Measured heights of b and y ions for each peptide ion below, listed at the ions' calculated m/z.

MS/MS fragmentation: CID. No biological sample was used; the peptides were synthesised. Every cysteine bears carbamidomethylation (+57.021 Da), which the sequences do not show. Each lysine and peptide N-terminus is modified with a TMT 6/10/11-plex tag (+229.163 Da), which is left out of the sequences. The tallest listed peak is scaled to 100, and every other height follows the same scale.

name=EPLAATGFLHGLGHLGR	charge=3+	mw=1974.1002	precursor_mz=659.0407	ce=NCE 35
Peak m/z	Int.	assignment
232.1404	3	y2
345.2245	6	y3
355.2088	3	y7++
359.2128	10	b1
423.7383	46	y8++
456.2656	1	b2
480.2803	7	y9++
482.2834	10	y4
539.3049	38	y5
553.8145	6	y10++
569.3496	10	b3
582.3253	11	y11++
632.8491	11	y12++
633.8558	40	b10++
640.3867	22	b4
652.3889	17	y6
662.3666	13	b11++
668.3677	1	y13++
703.8862	2	y14++
709.4104	100	y7
711.4238	19	b5
718.9086	28	b12++
747.4193	16	b13++
808.9547	25	y16++
812.4716	7	b6
815.9488	18	b14++
846.4693	65	y8
869.4930	31	b7
872.4908	11	b15++
901.0015	12	b16++
959.5533	12	y9
1016.5614	28	b8
1106.6218	3	y10
1129.6455	37	b9
1163.6432	4	y11
1264.6909	1	y12

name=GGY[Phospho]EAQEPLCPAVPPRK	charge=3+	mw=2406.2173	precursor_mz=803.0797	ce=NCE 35
Peak m/z	Int.	assignment
266.6920	4	y2++
287.1917	3	b1
315.2184	3	y3++
344.2131	5	b2
363.7448	24	y4++
376.2757	34	y1
413.2790	6	y5++
448.7976	3	y6++
497.3240	26	y7++
532.3768	9	y2
577.3393	27	y8++
587.2428	11	b3
629.4296	9	y3
633.8813	8	y9++
682.4077	100	y10++
716.2854	26	b4
726.4824	63	y4
746.9290	17	y11++
787.3225	31	b5
810.9583	2	y12++
825.5508	7	y5
846.4769	16	y13++
896.5879	7	y6
910.9982	19	y14++
915.3811	25	b6
993.6407	51	y7
1016.4817	16	b16++
1032.5129	10	y15++
1044.4237	70	b7
1061.0237	6	y16++
1141.4764	4	b8
1153.6713	9	y8
1254.5605	14	b9
1266.7554	2	y9
1363.8081	5	y10
1414.5912	8	b10
1492.8507	1	y11
1582.6810	2	b12
1681.7494	7	b13

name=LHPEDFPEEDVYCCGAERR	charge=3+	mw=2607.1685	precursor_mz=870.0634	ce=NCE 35
Peak m/z	Int.	assignment
331.2201	4	y2
343.2543	6	b1
374.6796	2	y6++
411.2214	2	b5++
454.6949	2	y7++
460.2627	1	y3
480.3132	16	b2
533.2820	1	b7++
536.2266	3	y8++
577.3660	3	b3
585.7608	46	y9++
597.8033	4	b8++
643.2742	9	y10++
662.3246	4	b9++
706.4086	4	b4
707.7955	12	y11++
719.8380	17	b10++
748.3519	2	y6
769.3723	5	b11++
772.3168	5	y12++
820.8432	5	y13++
821.4355	56	b5
850.9039	18	b12++
894.3774	100	y14++
908.3825	1	y7
930.9193	1	b13++
951.8909	15	y15++
968.5039	9	b6
1010.9346	6	b14++
1016.4122	4	y16++
1065.5566	68	b7
1071.4458	2	y8
1074.9639	3	b16++
1133.4680	31	y18++
1139.4851	7	b17++
1170.5143	5	y9
1194.5992	6	b8
1217.5356	11	b18++
1285.5413	1	y10
1323.6418	3	b9
1438.6688	11	b10
1537.7372	2	b11
1787.7476	1	y14

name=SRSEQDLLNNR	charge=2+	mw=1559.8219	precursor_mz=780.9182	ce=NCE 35
Peak m/z	Int.	assignment
289.1619	1	y2
403.2048	2	y3
466.7354	5	b6++
473.3033	4	b2
516.2889	3	y4
523.2774	1	b7++
560.3354	2	b3
579.8195	2	b8++
622.8207	2	y10++
629.3729	100	y5
636.8409	3	b9++
689.3780	11	b4
693.8624	7	b10++
744.3999	10	y6
817.4365	3	b5
872.4584	12	y7
932.4635	89	b6
1001.5010	2	y8
1045.5476	2	b7
1088.5331	6	y9
1158.6316	3	b8
1272.6746	3	b9
1386.7175	5	b10

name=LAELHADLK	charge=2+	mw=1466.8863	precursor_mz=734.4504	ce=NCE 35
Peak m/z	Int.	assignment
343.2543	10	b1
376.2757	17	y1
406.7450	1	y5++
414.2914	9	b2
463.2870	1	y6++
489.3598	100	y2
490.2741	15	b7++
543.3340	46	b3
563.3269	6	y8++
604.3867	20	y3
656.4180	51	b4
675.4238	28	y4
793.4769	24	b5
812.4828	40	y5
864.5141	13	b6
925.5668	26	y6
979.5410	84	b7
1054.6094	10	y7
1092.6251	10	b8
1125.6465	19	y8

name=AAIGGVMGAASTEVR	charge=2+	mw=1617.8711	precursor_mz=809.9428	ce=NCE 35
Peak m/z	Int.	assignment
274.1874	21	y2
301.2073	31	b1
372.2444	53	b2
485.3285	34	b3
504.2776	2	y4
542.3500	20	b4
591.3097	9	y5
599.3714	22	b5
662.3468	8	y6
698.4398	47	b6
733.3839	7	y7
790.4053	25	y8
829.4803	21	b7
886.5018	14	b8
921.4459	44	y9
957.5389	22	b9
1020.5143	10	y10
1028.5760	21	b10
1077.5358	26	y11
1115.6080	10	b11
1134.5571	100	y12
1216.6558	3	b12
1247.6412	36	y13
1318.6783	38	y14
1345.6984	35	b13
1444.7667	13	b14

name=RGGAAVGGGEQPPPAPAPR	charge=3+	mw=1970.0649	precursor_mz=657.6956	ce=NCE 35
Peak m/z	Int.	assignment
304.6794	2	y6++
353.2057	12	y7++
371.2321	1	b6++
399.7428	1	b7++
401.7321	31	y8++
428.2535	1	b8++
440.2616	9	y4
456.7643	5	b9++
511.2987	2	y5
521.2856	16	b10++
530.2827	4	y10++
571.3514	15	b4
585.3149	100	b11++
608.3515	15	y6
633.8412	19	b12++
642.3885	2	b5
682.3676	3	b13++
705.4042	22	y7
741.4569	3	b6
766.4125	7	b15++
798.4783	2	b7
802.4570	47	y8
850.4575	6	b17++
912.5213	2	b9
930.5156	4	y9
1041.5638	8	b10
1169.6224	18	b11

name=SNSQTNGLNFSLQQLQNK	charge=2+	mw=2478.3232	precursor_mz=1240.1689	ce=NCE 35
Peak m/z	Int.	assignment
376.2757	32	y1
431.2452	16	b2
490.3187	43	y2
518.2772	16	b3
618.3773	61	y3
646.3358	52	b4
731.4613	55	y4
747.3834	20	b5
781.4486	2	y11++
859.5199	43	y5
861.4264	61	b6
917.5046	5	y14++
918.4478	50	b7
987.5784	77	y6
1025.0499	5	y16++
1031.5319	82	b8
1082.0714	5	y17++
1100.6625	50	y7
1145.5748	100	b9
1187.6946	89	y8
1292.6432	36	b10
1334.7629	73	y9
1379.6753	45	b11
1448.8059	75	y10
1492.7593	20	b12
1561.8900	23	y11
1618.9114	52	y12
1620.8179	41	b13
1732.9543	25	y13
1748.8765	30	b14
1834.0021	30	y14
1861.9606	39	b15
1962.0605	5	y15
1990.0192	18	b16

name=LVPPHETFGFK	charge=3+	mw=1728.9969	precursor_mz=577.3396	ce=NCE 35
Peak m/z	Int.	assignment
343.2543	9	b1
364.2206	5	y4++
376.2757	48	y1
387.2472	62	b5++
414.7445	3	y5++
442.3227	71	b2
451.7685	100	b6++
479.2658	10	y6++
502.2923	98	b7++
523.3442	35	y2
539.3754	12	b3
580.3656	8	y3
596.3217	4	y8++
604.3373	41	b9++
636.4282	10	b4
644.8480	16	y9++
677.8715	18	b10++
694.3822	2	y10++
727.4340	59	y4
773.4871	17	b5
828.4817	74	y5
902.5297	2	b6
957.5243	20	y6
1094.5833	2	y7

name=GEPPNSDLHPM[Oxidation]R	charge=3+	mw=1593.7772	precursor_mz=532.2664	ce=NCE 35
Peak m/z	Int.	assignment
175.1190	8	y1
278.6367	16	y4++
335.1787	28	y5++
416.2343	52	b2
419.2071	100	y3
436.2082	12	y7++
493.2296	12	y8++
513.2870	28	b3
556.2661	28	y4
588.7960	68	b9++
590.2824	28	y10++
669.3501	8	y5
710.8400	12	b11++
724.3827	12	b5
784.3770	8	y6
871.4091	4	y7
926.4417	32	b7
1039.5258	28	b8

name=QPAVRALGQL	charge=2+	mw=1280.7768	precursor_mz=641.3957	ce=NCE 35
Peak m/z	Int.	assignment
358.2288	43	b1
391.2477	5	b5++
426.7663	3	b6++
455.2816	1	b2
483.3083	5	b7++
511.8191	4	b8++
526.3187	7	b3
575.8483	28	b9++
625.3871	8	b4
657.4042	3	y6
756.4727	2	y7
781.4882	1	b5
827.5098	2	y8
924.5625	100	y9
965.6094	2	b7
1022.6309	1	b8

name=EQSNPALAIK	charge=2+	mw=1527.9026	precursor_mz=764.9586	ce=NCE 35
Peak m/z	Int.	assignment
359.2128	24	b1
372.7627	1	y5++
376.2757	64	y1
487.2714	39	b2
489.3598	38	y2
560.3969	52	y3
574.3034	20	b3
673.4810	25	y4
688.3463	92	b4
744.5181	9	y5
785.3991	6	b5
841.5709	100	y6
856.4362	32	b6
955.6138	21	y7
969.5203	50	b7
1040.5574	57	b8
1042.6458	31	y8
1153.6415	55	b9
1170.7043	22	y9

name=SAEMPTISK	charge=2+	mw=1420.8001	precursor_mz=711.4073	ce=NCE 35
Peak m/z	Int.	assignment
317.2022	10	b1
376.2757	14	y1
387.7498	1	y5++
388.2393	11	b2
463.3078	28	y2
517.2819	72	b3
576.3918	10	y3
648.3224	63	b4
677.4395	6	y4
745.3752	2	b5
774.4922	100	y5
846.4229	9	b6
905.5328	39	y6
959.5070	13	b7
1034.5753	11	y7
1046.5389	9	b8
1105.6124	12	y8